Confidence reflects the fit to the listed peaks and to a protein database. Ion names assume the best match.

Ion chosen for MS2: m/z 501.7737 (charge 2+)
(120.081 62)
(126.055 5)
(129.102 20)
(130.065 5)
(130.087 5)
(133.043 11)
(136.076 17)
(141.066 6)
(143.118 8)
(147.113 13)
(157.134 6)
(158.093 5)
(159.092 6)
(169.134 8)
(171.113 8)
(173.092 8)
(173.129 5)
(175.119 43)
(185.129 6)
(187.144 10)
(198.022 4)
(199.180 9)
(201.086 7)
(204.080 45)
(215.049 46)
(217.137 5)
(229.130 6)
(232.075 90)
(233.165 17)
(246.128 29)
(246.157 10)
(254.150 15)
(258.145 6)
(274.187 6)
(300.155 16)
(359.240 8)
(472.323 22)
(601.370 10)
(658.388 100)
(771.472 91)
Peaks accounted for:
658.388,y6
771.472,y7
232.075,b2
204.080,a2
175.119,y1
472.323,y4
300.155,internal LGE
133.043,imm(C(cam))
246.157,y2
601.370,y5
359.240,y3
143.118,internal LG-CO
171.113,internal LG
185.129,internal LA
229.130,y2-NH3
157.134,internal LA-CO
158.093,y1-NH3
Peptide call: AC(cam)LGELLAR
Conf.: 99%
Modifications: carbamidomethylation on C2 | Explained intensity: 61% | Backbone bonds with an ion: 7 of 8 | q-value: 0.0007

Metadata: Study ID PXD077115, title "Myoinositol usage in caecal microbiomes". The material is from Gallus gallus. The sample: material: enrichment culture cell pellet from caecal digesta; treatment: 13C-labelled myo-inositol, 1 mM; dose: 1 mM; time: 8 hour incubation; medium: anaerobic minimal medium, 39 °C. Digestion was done with trypsin. Spectra from Q Exactive HF, fragmentation method HCD.